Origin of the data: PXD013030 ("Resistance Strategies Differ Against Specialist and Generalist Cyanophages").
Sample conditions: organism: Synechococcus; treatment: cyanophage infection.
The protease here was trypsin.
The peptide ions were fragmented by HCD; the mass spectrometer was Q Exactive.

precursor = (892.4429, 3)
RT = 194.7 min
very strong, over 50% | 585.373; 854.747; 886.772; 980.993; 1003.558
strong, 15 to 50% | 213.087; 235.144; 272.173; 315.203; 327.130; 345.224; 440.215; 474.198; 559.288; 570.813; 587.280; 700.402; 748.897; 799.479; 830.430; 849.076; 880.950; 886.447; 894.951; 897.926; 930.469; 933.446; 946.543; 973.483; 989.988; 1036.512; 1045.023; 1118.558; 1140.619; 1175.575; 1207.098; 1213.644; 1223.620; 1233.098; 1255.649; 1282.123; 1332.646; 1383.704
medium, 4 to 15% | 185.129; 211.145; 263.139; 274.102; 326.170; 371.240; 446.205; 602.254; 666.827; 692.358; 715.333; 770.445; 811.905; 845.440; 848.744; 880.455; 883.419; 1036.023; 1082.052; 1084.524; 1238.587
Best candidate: LPDNFQTAEYLQDHGFVDTIVPR - 0.99
Molecular formula: C121H179N31O38
Theoretical neutral mass: 2674.3027 Da
Error: +1.5 ppm
Matched intensity: 64%
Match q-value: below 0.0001
Observed mass: 2674.307 Da
Stretches of unproven order: F16-V17, T19-I20, P22-R23
Peak assignments: 211.145 -> b2; 213.087 -> PD internal; 272.173 -> y2; 326.170 -> b3; 327.130 -> PDN internal; 371.240 -> y3; 440.215 -> b4; 474.198 -> PDNF internal; 559.288 -> a5; 570.813 -> y10(2+); 585.373 -> y5; 587.280 -> b5; 602.254 -> PDNFQ internal; 692.358 -> y12(2+); 700.402 -> y6; 748.897 -> y13(2+); 830.430 -> y14(2+); 854.747 -> y22(3+); 886.447 -> precursor-18(3+); 886.772 -> precursor-17(3+); 894.951 -> y15(2+); 930.469 -> y16(2+); 946.543 -> y8; 980.993 -> y17(2+); 1003.558 -> y9; 1036.023 -> y18-18(2+); 1036.512 -> y18-17(2+); 1045.023 -> y18(2+); 1118.558 -> y19(2+); 1140.619 -> y10; 1175.575 -> y20(2+); 1233.098 -> y21(2+); 1255.649 -> y11; 1383.704 -> y12